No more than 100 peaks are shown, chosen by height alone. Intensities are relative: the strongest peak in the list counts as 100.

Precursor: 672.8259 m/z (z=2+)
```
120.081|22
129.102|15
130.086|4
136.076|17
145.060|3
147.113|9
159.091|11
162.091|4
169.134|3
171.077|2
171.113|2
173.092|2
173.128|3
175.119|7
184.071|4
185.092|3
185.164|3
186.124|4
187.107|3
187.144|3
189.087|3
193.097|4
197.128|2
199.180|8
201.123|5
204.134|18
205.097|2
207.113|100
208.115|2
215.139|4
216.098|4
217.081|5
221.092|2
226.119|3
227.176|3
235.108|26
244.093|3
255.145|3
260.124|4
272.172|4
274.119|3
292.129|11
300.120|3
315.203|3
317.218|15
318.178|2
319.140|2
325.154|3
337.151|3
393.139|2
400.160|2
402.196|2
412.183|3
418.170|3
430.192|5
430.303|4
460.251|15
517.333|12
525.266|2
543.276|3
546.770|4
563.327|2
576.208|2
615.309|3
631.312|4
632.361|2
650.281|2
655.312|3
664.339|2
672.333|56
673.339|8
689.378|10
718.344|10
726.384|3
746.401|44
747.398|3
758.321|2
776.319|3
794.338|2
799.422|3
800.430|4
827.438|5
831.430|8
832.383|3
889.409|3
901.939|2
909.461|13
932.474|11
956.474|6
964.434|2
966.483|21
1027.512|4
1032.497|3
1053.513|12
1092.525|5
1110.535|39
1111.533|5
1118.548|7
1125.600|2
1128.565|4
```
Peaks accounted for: y1 +K 147.113 | y2 +G 204.134 | y3 +L 317.218 | y4 +L 430.303 | y5 +S 517.333 | y6 +N[+0.9840] 632.361 | y7 +G 689.378 | y8 +G 746.401 | y9 +Y 909.461 | y10 +G 966.483 | y11 +S 1053.513 | y12 +G 1110.535 | b2 +SF 235.108 | b3 +G 292.129 | y1-H2O 129.102 | y1-NH3 130.086 | y2-H2O 186.124 | y2-NH3 187.107 | y12-H2O 1092.525 | y12-H2O++ 546.770 | b3-H2O 274.119 | b5-H2O 418.170 | a2 207.113 | internal GS 145.060 | internal LG 171.113 | internal SL-CO 173.128 | internal GY-CO 193.097 | internal LL-CO 199.180 | internal SL 201.123 | internal FG 205.097 | internal GY 221.092 | internal LL 227.176 | internal YGGN[+0.9840] 393.139 | imm F 120.081 | imm Y 136.076 | a2 13C 208.115 | y8 13C 747.398 | y12 13C 1111.533
Ranked matches: {"SFGSGYGGN[+0.9840]SLLGK": "probable", "SFGSGYGGN[+0.9840]SILGK": "unlikely"}
The I/L forms fit the peaks equally well.
Calculated mass: 1343.6357 Da
Matched intensity: 61%
Bond coverage: 12 of 13
Precursor neutral mass: 1343.637 Da

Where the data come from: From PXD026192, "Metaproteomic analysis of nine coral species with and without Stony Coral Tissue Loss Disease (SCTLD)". Conditions of this sample: organism: Dichocoenia stokesii; material: coral nubbin (tissue with skeleton). Protein digestion was performed with trypsin. The instrument was Orbitrap Fusion Lumos.